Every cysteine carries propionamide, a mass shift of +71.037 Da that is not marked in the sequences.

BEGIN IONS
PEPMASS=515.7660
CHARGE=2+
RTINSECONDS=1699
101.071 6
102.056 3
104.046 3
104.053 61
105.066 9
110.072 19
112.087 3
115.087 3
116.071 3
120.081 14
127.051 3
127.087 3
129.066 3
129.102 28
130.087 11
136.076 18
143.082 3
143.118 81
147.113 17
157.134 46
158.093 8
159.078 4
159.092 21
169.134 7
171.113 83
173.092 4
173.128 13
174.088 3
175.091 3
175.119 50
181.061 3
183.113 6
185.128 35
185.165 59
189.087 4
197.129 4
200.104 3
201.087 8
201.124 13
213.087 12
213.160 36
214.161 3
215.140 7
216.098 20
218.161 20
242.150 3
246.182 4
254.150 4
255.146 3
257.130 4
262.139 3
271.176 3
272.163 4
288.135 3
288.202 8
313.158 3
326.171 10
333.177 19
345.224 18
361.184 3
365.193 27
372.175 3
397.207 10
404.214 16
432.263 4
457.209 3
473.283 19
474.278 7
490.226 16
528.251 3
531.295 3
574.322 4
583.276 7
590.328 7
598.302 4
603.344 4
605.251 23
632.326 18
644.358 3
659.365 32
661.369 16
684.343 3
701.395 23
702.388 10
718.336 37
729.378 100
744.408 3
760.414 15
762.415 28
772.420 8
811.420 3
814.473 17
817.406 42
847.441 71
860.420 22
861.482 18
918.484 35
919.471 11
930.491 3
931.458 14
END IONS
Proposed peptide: VAMPDLAGEK
Conf.: 99%
Mods: none
Formula: C44H75N11O15S
Theoretical neutral mass: 1029.5165 Da
Stretches of unproven order: D5-L6, G8-E9
Assigned peaks: E immonium = 102.056; M immonium = 104.053; y1-H2O = 129.102; y1-NH3 = 130.087; a2 = 143.118; y1 = 147.113; b2 = 171.113; int LAG = 242.150; int PDL = 326.171; y3 = 333.177; y7++ = 365.193; int PDLA = 397.207; y4 = 404.214; int MPDL = 457.209; int PDLAGE = 583.276; y6 = 632.326; y7 = 729.378; y8 = 860.420; y9 = 931.458
Likely also present: VLVLDEADR (2+), giving y1 = 175.119; b2 = 213.160; y3 = 361.184; y4 = 490.226; y5 = 605.251; y6 = 718.336; y7 = 817.406; y8 = 930.491

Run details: Proteolysis: trypsin. Data acquired on Q Exactive.